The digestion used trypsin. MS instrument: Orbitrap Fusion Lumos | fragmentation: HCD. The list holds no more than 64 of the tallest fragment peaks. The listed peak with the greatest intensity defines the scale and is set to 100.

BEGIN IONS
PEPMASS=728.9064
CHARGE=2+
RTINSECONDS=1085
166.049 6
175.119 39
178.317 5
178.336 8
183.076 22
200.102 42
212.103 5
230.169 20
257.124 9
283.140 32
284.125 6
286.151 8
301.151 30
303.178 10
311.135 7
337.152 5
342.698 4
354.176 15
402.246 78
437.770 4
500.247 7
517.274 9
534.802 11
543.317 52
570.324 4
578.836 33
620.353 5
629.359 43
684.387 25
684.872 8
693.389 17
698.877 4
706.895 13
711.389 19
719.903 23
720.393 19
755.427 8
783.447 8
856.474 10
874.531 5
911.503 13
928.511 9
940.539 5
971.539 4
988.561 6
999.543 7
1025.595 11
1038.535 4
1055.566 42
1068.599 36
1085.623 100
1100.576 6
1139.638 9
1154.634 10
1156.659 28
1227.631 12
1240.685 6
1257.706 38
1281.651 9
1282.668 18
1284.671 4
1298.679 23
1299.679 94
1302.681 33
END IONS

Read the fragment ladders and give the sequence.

Precursor m/z = 728.9064, charge = 2+, neutral mass = 1455.798 Da.

y series, C-terminal residue first, counted from water plus a proton (19.018):
y1 175.119: +156.101 = R
y2 303.178: +128.059 = Q
y3 402.246: +99.068 = V
y4 517.274: +115.028 = D
y5 874.531: +357.257 = K(+229.16)
y7 1085.623: +211.092 = a gap that could be N + P
y8 1156.659: +71.036 = A
y9 1257.706: +101.047 = T
Going from the last y ion to the whole peptide (MH+): 199.10 = a gap that could be A + Q

Start at 1.007 (a proton) and follow the b series from the N-terminus:
b2 200.102: +199.095 = a gap that could be A + Q
b3 301.151: +101.049 = T
b 940.539: +639.388 = residues left unassigned
b 1055.566: +115.027 = D
b 1154.634: +99.068 = V
Difference between MH+ less water and the last b ion: 284.16 = a gap that could be Q + R

Reading, N- to C-terminus: <199.095>TA<211.092>K(tmt)DVQR (unresolved stretches are given as masses).

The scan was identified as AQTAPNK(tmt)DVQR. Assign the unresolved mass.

AQ weighs 199.096, for the gap of 199.095.
PN weighs 211.096, for the gap of 211.092.
Its calculated mass is 1455.800 Da, and the precursor gives 1455.798.

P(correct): 99%
Ion assignments: 175.12 y1, 303.18 y2, 402.25 y3, 517.27 y4, 874.53 y5, 437.77 y5++, 1085.62 y7, 543.32 y7++, 1156.66 y8, 578.84 y8++, 1257.71 y9, 629.36 y9++, 693.39 y10++, 200.10 b2, 301.15 b3, 940.54 b7, 1055.57 b8, 1154.63 b9, 286.15 y2-NH3, 500.25 y4-NH3, 971.54 y6-NH3, 1068.60 y7-NH3, 534.80 y7-NH3++, 1139.64 y8-NH3, 570.32 y8-NH3++, 1240.69 y9-NH3, 620.35 y9-H2O++, 684.39 y10-H2O++, 684.87 y10-NH3++, 183.08 b2-NH3, 283.14 b3-H2O, 284.13 b3-NH3, 354.18 b4-H2O, 1038.54 b8-NH3, 719.90 precursor-H2O++, 720.39 precursor-NH3++, 212.10 int PN, 230.17 cleaved tag